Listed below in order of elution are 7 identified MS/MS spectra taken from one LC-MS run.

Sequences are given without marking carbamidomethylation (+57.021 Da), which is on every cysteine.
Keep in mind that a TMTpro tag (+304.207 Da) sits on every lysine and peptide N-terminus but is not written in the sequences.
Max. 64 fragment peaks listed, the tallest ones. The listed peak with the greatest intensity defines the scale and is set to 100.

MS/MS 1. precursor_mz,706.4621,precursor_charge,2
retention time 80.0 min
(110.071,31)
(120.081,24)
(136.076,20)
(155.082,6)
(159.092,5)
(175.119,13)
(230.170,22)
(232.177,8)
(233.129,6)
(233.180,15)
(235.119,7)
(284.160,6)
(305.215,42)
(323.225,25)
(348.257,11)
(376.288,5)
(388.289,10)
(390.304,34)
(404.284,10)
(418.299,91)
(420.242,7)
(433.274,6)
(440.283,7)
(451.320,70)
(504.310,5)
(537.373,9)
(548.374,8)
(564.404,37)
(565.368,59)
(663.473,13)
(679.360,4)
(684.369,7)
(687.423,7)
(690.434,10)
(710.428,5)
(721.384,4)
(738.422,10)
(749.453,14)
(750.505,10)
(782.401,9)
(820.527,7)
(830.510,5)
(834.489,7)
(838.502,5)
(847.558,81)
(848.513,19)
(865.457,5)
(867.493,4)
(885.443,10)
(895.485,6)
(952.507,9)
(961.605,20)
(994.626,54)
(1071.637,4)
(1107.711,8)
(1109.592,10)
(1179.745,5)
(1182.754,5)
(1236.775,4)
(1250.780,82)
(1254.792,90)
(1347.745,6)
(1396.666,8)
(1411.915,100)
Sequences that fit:
- IFPSVIK (99%)
Mass error: +0.1 ppm | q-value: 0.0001
Peak assignments:
(110.071,31) [n/a]
(120.081,24) [imm. F]
(136.076,20) [n/a]
(155.082,6) [n/a]
(159.092,5) [n/a]
(175.119,13) [n/a]
(230.170,22) [n/a]
(232.177,8) [n/a]
(233.129,6) [n/a]
(233.180,15) [n/a]
(235.119,7) [n/a]
(284.160,6) [internal PSV]
(305.215,42) [tag ion]
(323.225,25) [n/a]
(348.257,11) [n/a]
(376.288,5) [n/a]
(388.289,10) [n/a]
(390.304,34) [a1]
(404.284,10) [n/a]
(418.299,91) [b1]
(420.242,7) [n/a]
(433.274,6) [n/a]
(440.283,7) [n/a]
(451.320,70) [y1]
(504.310,5) [n/a]
(537.373,9) [a2]
(548.374,8) [n/a]
(564.404,37) [y2]
(565.368,59) [b2]
(663.473,13) [y3]
(679.360,4) [n/a]
(684.369,7) [n/a]
(687.423,7) [n/a]
(690.434,10) [n/a]
(710.428,5) [n/a]
(721.384,4) [n/a]
(738.422,10) [n/a]
(749.453,14) [b4]
(750.505,10) [y4]
(782.401,9) [n/a]
(820.527,7) [a5]
(830.510,5) [b5-H2O]
(834.489,7) [n/a]
(838.502,5) [n/a]
(847.558,81) [y5]
(848.513,19) [b5]
(865.457,5) [n/a]
(867.493,4) [n/a]
(885.443,10) [n/a]
(895.485,6) [n/a]
(952.507,9) [n/a]
(961.605,20) [b6]
(994.626,54) [y6]
(1071.637,4) [n/a]
(1107.711,8) [n/a]
(1109.592,10) [n/a]
(1179.745,5) [n/a]
(1182.754,5) [n/a]
(1236.775,4) [n/a]
(1250.780,82) [n/a]
(1254.792,90) [n/a]
(1347.745,6) [n/a]
(1396.666,8) [n/a]
(1411.915,100) [parent]

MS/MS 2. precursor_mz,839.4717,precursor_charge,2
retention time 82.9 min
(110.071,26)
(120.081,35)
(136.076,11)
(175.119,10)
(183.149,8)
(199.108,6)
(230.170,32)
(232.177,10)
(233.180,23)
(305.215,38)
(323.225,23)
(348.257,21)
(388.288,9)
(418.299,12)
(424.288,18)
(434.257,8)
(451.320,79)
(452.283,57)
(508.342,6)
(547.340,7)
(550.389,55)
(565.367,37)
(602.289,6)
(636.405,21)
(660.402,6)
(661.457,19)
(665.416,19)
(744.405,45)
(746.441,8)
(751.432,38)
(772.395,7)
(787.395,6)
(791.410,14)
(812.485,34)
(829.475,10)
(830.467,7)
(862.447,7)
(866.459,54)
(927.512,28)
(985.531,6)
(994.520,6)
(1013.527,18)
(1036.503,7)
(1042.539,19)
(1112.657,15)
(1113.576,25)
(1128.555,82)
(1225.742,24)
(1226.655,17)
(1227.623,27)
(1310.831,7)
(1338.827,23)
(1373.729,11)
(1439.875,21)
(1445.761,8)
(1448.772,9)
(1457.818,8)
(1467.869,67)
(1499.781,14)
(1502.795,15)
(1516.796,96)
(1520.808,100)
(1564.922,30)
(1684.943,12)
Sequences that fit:
- FLADDFDVK (99%)
Mass error: +1.1 ppm | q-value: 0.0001
Peak assignments:
(110.071,26) [n/a]
(120.081,35) [imm. F]
(136.076,11) [n/a]
(175.119,10) [n/a]
(183.149,8) [n/a]
(199.108,6) [n/a]
(230.170,32) [n/a]
(232.177,10) [n/a]
(233.180,23) [n/a]
(305.215,38) [tag ion]
(323.225,23) [n/a]
(348.257,21) [n/a]
(388.288,9) [n/a]
(418.299,12) [n/a]
(424.288,18) [a1]
(434.257,8) [n/a]
(451.320,79) [y1]
(452.283,57) [b1]
(508.342,6) [n/a]
(547.340,7) [n/a]
(550.389,55) [y2]
(565.367,37) [b2]
(602.289,6) [n/a]
(636.405,21) [b3]
(660.402,6) [n/a]
(661.457,19) [n/a]
(665.416,19) [y3]
(744.405,45) [n/a]
(746.441,8) [n/a]
(751.432,38) [b4]
(772.395,7) [n/a]
(787.395,6) [n/a]
(791.410,14) [n/a]
(812.485,34) [y4]
(829.475,10) [n/a]
(830.467,7) [parent-H2O^2+]
(862.447,7) [n/a]
(866.459,54) [b5]
(927.512,28) [y5]
(985.531,6) [a6]
(994.520,6) [n/a]
(1013.527,18) [b6]
(1036.503,7) [n/a]
(1042.539,19) [y6]
(1112.657,15) [n/a]
(1113.576,25) [y7]
(1128.555,82) [b7]
(1225.742,24) [n/a]
(1226.655,17) [y8]
(1227.623,27) [b8]
(1310.831,7) [n/a]
(1338.827,23) [n/a]
(1373.729,11) [n/a]
(1439.875,21) [n/a]
(1445.761,8) [n/a]
(1448.772,9) [n/a]
(1457.818,8) [n/a]
(1467.869,67) [n/a]
(1499.781,14) [n/a]
(1502.795,15) [n/a]
(1516.796,96) [n/a]
(1520.808,100) [n/a]
(1564.922,30) [n/a]
(1684.943,12) [n/a]

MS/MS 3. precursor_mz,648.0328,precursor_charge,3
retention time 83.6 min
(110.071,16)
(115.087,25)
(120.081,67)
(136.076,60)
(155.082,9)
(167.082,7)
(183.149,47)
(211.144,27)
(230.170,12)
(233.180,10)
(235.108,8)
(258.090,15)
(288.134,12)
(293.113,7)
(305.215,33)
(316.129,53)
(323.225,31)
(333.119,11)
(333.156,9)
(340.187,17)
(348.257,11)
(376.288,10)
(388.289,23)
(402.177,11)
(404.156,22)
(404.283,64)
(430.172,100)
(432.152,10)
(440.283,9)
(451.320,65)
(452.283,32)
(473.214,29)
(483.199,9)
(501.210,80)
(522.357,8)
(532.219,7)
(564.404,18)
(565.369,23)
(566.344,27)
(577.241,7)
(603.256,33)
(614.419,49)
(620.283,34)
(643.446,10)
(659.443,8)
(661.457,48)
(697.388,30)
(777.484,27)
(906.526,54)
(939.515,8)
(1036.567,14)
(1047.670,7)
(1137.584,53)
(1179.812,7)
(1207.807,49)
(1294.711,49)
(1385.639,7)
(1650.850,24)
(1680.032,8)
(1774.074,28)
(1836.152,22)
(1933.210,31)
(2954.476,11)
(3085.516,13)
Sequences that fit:
- VPIYEPLEMDK (99%)
Mass error: -0.6 ppm | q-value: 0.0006
Peak assignments:
(110.071,16) [n/a]
(115.087,25) [n/a]
(120.081,67) [n/a]
(136.076,60) [imm. Y]
(155.082,9) [n/a]
(167.082,7) [n/a]
(183.149,47) [n/a]
(211.144,27) [n/a]
(230.170,12) [n/a]
(233.180,10) [n/a]
(235.108,8) [n/a]
(258.090,15) [n/a]
(288.134,12) [n/a]
(293.113,7) [n/a]
(305.215,33) [tag ion]
(316.129,53) [n/a]
(323.225,31) [n/a]
(333.119,11) [n/a]
(333.156,9) [n/a]
(340.187,17) [internal EPL]
(348.257,11) [n/a]
(376.288,10) [a1]
(388.289,23) [n/a]
(402.177,11) [n/a]
(404.156,22) [n/a]
(404.283,64) [b1]
(430.172,100) [n/a]
(432.152,10) [n/a]
(440.283,9) [n/a]
(451.320,65) [y1]
(452.283,32) [n/a]
(473.214,29) [n/a]
(483.199,9) [n/a]
(501.210,80) [n/a]
(522.357,8) [n/a]
(532.219,7) [n/a]
(564.404,18) [n/a]
(565.369,23) [n/a]
(566.344,27) [y2]
(577.241,7) [n/a]
(603.256,33) [n/a]
(614.419,49) [b3]
(620.283,34) [n/a]
(643.446,10) [n/a]
(659.443,8) [n/a]
(661.457,48) [n/a]
(697.388,30) [y3]
(777.484,27) [b4]
(906.526,54) [b5]
(939.515,8) [y5]
(1036.567,14) [y6]
(1047.670,7) [n/a]
(1137.584,53) [n/a]
(1179.812,7) [n/a]
(1207.807,49) [n/a]
(1294.711,49) [n/a]
(1385.639,7) [n/a]
(1650.850,24) [n/a]
(1680.032,8) [n/a]
(1774.074,28) [n/a]
(1836.152,22) [n/a]
(1933.210,31) [n/a]
(2954.476,11) [n/a]
(3085.516,13) [n/a]

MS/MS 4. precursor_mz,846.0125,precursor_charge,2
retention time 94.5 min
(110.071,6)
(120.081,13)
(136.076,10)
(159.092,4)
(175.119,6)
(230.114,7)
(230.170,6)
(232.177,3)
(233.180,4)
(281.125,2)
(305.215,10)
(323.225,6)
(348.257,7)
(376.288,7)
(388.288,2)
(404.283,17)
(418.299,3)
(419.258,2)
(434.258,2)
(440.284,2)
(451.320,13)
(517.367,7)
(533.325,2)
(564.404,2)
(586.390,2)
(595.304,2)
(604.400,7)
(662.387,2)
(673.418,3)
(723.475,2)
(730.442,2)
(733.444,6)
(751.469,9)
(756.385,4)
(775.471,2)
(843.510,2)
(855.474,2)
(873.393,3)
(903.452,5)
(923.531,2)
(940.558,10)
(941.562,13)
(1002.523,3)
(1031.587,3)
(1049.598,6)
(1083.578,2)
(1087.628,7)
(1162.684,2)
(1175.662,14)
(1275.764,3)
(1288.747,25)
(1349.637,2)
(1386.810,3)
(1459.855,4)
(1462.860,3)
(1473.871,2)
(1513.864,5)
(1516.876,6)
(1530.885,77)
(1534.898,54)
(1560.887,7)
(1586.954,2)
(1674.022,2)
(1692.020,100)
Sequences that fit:
- VLSFPGGSLLLAGR (99%)
Mass error: +0.1 ppm | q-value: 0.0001
Peak assignments:
(110.071,6) [n/a]
(120.081,13) [imm. F]
(136.076,10) [n/a]
(159.092,4) [n/a]
(175.119,6) [y1]
(230.114,7) [n/a]
(230.170,6) [n/a]
(232.177,3) [n/a]
(233.180,4) [n/a]
(281.125,2) [n/a]
(305.215,10) [tag ion]
(323.225,6) [n/a]
(348.257,7) [n/a]
(376.288,7) [a1]
(388.288,2) [n/a]
(404.283,17) [b1]
(418.299,3) [n/a]
(419.258,2) [n/a]
(434.258,2) [n/a]
(440.284,2) [n/a]
(451.320,13) [n/a]
(517.367,7) [b2]
(533.325,2) [n/a]
(564.404,2) [n/a]
(586.390,2) [b3-H2O]
(595.304,2) [n/a]
(604.400,7) [b3]
(662.387,2) [n/a]
(673.418,3) [n/a]
(723.475,2) [a4]
(730.442,2) [n/a]
(733.444,6) [n/a]
(751.469,9) [b4]
(756.385,4) [n/a]
(775.471,2) [n/a]
(843.510,2) [y9]
(855.474,2) [n/a]
(873.393,3) [n/a]
(903.452,5) [n/a]
(923.531,2) [y10-NH3]
(940.558,10) [y10]
(941.562,13) [n/a]
(1002.523,3) [n/a]
(1031.587,3) [b8-H2O]
(1049.598,6) [b8]
(1083.578,2) [n/a]
(1087.628,7) [y11]
(1162.684,2) [b9]
(1175.662,14) [n/a]
(1275.764,3) [b10]
(1288.747,25) [n/a]
(1349.637,2) [n/a]
(1386.810,3) [n/a]
(1459.855,4) [n/a]
(1462.860,3) [n/a]
(1473.871,2) [n/a]
(1513.864,5) [n/a]
(1516.876,6) [n/a]
(1530.885,77) [n/a]
(1534.898,54) [n/a]
(1560.887,7) [n/a]
(1586.954,2) [n/a]
(1674.022,2) [n/a]
(1692.020,100) [n/a]

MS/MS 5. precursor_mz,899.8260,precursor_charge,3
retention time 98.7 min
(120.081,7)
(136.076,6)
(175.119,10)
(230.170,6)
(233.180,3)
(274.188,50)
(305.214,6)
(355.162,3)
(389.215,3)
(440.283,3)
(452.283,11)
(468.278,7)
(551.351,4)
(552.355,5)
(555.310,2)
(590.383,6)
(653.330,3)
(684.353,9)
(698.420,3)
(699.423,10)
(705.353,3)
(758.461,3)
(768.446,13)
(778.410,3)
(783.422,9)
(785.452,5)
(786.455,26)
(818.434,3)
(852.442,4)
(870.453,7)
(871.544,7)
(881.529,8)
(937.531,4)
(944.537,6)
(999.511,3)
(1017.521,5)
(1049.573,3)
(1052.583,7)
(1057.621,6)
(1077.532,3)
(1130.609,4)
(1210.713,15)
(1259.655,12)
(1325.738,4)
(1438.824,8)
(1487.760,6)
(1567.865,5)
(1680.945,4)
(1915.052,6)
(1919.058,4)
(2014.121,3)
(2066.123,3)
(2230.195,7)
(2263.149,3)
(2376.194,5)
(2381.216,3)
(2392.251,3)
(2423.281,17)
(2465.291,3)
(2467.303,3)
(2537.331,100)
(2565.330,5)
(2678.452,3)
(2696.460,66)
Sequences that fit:
- YSEVSFLELDKFLEDVR (99%)
Mass error: +0.1 ppm | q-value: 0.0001
Peak assignments:
(120.081,7) [imm. F]
(136.076,6) [imm. Y]
(175.119,10) [y1]
(230.170,6) [n/a]
(233.180,3) [n/a]
(274.188,50) [y2]
(305.214,6) [tag ion]
(355.162,3) [n/a]
(389.215,3) [y3]
(440.283,3) [a1]
(452.283,11) [n/a]
(468.278,7) [b1]
(551.351,4) [n/a]
(552.355,5) [n/a]
(555.310,2) [b2]
(590.383,6) [n/a]
(653.330,3) [n/a]
(684.353,9) [b3]
(698.420,3) [n/a]
(699.423,10) [n/a]
(705.353,3) [n/a]
(758.461,3) [n/a]
(768.446,13) [n/a]
(778.410,3) [y6]
(783.422,9) [b4]
(785.452,5) [n/a]
(786.455,26) [n/a]
(818.434,3) [n/a]
(852.442,4) [b5-H2O]
(870.453,7) [b5]
(871.544,7) [n/a]
(881.529,8) [n/a]
(937.531,4) [n/a]
(944.537,6) [n/a]
(999.511,3) [b6-H2O]
(1017.521,5) [b6]
(1049.573,3) [n/a]
(1052.583,7) [n/a]
(1057.621,6) [n/a]
(1077.532,3) [n/a]
(1130.609,4) [b7]
(1210.713,15) [y7]
(1259.655,12) [b8]
(1325.738,4) [y8]
(1438.824,8) [y9]
(1487.760,6) [b10]
(1567.865,5) [y10]
(1680.945,4) [y11]
(1915.052,6) [y13]
(1919.058,4) [n/a]
(2014.121,3) [y14]
(2066.123,3) [n/a]
(2230.195,7) [y16]
(2263.149,3) [n/a]
(2376.194,5) [n/a]
(2381.216,3) [n/a]
(2392.251,3) [n/a]
(2423.281,17) [n/a]
(2465.291,3) [n/a]
(2467.303,3) [n/a]
(2537.331,100) [n/a]
(2565.330,5) [n/a]
(2678.452,3) [n/a]
(2696.460,66) [n/a]

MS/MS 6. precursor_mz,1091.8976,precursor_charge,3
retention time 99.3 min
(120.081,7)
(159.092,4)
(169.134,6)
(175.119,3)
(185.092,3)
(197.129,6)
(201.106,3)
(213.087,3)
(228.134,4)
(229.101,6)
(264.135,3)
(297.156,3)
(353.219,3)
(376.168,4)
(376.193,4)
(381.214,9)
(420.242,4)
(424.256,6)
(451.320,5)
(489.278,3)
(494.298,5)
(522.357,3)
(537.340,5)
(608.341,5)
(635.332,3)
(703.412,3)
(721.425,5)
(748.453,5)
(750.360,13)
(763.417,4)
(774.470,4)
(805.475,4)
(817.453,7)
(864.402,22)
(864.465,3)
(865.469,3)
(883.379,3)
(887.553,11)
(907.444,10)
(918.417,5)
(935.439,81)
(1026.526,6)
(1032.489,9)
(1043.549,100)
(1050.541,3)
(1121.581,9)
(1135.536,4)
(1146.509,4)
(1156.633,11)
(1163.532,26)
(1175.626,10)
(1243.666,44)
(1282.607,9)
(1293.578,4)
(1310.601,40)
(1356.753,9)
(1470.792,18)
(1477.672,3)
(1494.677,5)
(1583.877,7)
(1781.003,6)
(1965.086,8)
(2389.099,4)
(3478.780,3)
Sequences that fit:
- DTNDNAPMFPSPVINISIPENTLINSR (99%)
Mass error: +1.2 ppm | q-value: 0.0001
Peak assignments:
(120.081,7) [imm. F]
(159.092,4) [n/a]
(169.134,6) [internal PV-CO]
(175.119,3) [y1]
(185.092,3) [internal PS]
(197.129,6) [internal PV]
(201.106,3) [internal PM-CO]
(213.087,3) [n/a]
(228.134,4) [internal IN]
(229.101,6) [internal PM]
(264.135,3) [n/a]
(297.156,3) [n/a]
(353.219,3) [n/a]
(376.168,4) [internal PMF]
(376.193,4) [y3]
(381.214,9) [internal PSPV]
(420.242,4) [b1]
(424.256,6) [internal PVIN]
(451.320,5) [n/a]
(489.278,3) [y4]
(494.298,5) [internal PSPVI]
(522.357,3) [n/a]
(537.340,5) [internal PVINI]
(608.341,5) [internal PSPVIN]
(635.332,3) [b3]
(703.412,3) [y6]
(721.425,5) [n/a]
(748.453,5) [n/a]
(750.360,13) [b4]
(763.417,4) [n/a]
(774.470,4) [n/a]
(805.475,4) [n/a]
(817.453,7) [y7]
(864.402,22) [b5]
(864.465,3) [n/a]
(865.469,3) [n/a]
(883.379,3) [n/a]
(887.553,11) [n/a]
(907.444,10) [a6]
(918.417,5) [b6-NH3]
(935.439,81) [b6]
(1026.526,6) [y9-NH3]
(1032.489,9) [b7]
(1043.549,100) [y9]
(1050.541,3) [n/a]
(1121.581,9) [n/a]
(1135.536,4) [a8]
(1146.509,4) [b8-NH3]
(1156.633,11) [y10]
(1163.532,26) [b8]
(1175.626,10) [n/a]
(1243.666,44) [y11]
(1282.607,9) [a9]
(1293.578,4) [b9-NH3]
(1310.601,40) [b9]
(1356.753,9) [y12]
(1470.792,18) [y13]
(1477.672,3) [b11-NH3]
(1494.677,5) [b11]
(1583.877,7) [y14]
(1781.003,6) [n/a]
(1965.086,8) [n/a]
(2389.099,4) [n/a]
(3478.780,3) [n/a]

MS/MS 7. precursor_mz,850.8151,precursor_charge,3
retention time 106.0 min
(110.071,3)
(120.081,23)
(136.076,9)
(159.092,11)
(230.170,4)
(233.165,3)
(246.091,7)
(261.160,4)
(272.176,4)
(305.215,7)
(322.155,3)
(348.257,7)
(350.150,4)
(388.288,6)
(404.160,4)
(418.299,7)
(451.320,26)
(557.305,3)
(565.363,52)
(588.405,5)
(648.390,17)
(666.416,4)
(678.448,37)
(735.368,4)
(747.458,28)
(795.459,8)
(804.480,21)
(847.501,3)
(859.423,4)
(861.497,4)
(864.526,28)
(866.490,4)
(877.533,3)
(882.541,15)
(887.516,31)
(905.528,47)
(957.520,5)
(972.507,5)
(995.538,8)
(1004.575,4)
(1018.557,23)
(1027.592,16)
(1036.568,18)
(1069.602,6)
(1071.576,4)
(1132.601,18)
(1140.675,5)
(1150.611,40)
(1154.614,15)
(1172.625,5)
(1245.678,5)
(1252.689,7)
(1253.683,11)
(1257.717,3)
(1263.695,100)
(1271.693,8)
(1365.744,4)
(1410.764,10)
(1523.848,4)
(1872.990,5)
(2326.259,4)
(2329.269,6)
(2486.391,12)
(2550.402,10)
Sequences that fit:
- ITEVGTMNLFLYWINK (99%)
Mass error: +0.9 ppm | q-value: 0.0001
Peak assignments:
(110.071,3) [n/a]
(120.081,23) [imm. F]
(136.076,9) [imm. Y]
(159.092,11) [imm. W]
(230.170,4) [n/a]
(233.165,3) [internal LF-CO]
(246.091,7) [internal MN]
(261.160,4) [internal LF]
(272.176,4) [n/a]
(305.215,7) [tag ion]
(322.155,3) [internal YW-CO]
(348.257,7) [n/a]
(350.150,4) [internal YW]
(388.288,6) [n/a]
(404.160,4) [internal GTMN]
(418.299,7) [b1]
(451.320,26) [y1]
(557.305,3) [n/a]
(565.363,52) [y2]
(588.405,5) [n/a]
(648.390,17) [b3]
(666.416,4) [n/a]
(678.448,37) [y3]
(735.368,4) [n/a]
(747.458,28) [b4]
(795.459,8) [n/a]
(804.480,21) [b5]
(847.501,3) [y4-NH3]
(859.423,4) [n/a]
(861.497,4) [n/a]
(864.526,28) [y4]
(866.490,4) [n/a]
(877.533,3) [a6]
(882.541,15) [n/a]
(887.516,31) [b6-H2O]
(905.528,47) [b6]
(957.520,5) [n/a]
(972.507,5) [n/a]
(995.538,8) [n/a]
(1004.575,4) [n/a]
(1018.557,23) [b7-H2O]
(1027.592,16) [y5]
(1036.568,18) [b7]
(1069.602,6) [n/a]
(1071.576,4) [n/a]
(1132.601,18) [b8-H2O]
(1140.675,5) [y6]
(1150.611,40) [b8]
(1154.614,15) [n/a]
(1172.625,5) [n/a]
(1245.678,5) [b9-H2O]
(1252.689,7) [n/a]
(1253.683,11) [n/a]
(1257.717,3) [n/a]
(1263.695,100) [b9]
(1271.693,8) [n/a]
(1365.744,4) [n/a]
(1410.764,10) [b10]
(1523.848,4) [b11]
(1872.990,5) [b13]
(2326.259,4) [n/a]
(2329.269,6) [n/a]
(2486.391,12) [n/a]
(2550.402,10) [n/a]

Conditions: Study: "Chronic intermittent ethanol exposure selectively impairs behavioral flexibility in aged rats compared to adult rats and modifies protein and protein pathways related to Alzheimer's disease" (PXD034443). Sample from Rattus norvegicus. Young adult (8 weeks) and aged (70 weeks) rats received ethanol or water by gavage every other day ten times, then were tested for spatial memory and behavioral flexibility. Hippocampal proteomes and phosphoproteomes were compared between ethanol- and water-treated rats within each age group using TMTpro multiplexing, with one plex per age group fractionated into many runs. Protease: trypsin. What were the spectra measured on? Q Exactive HF.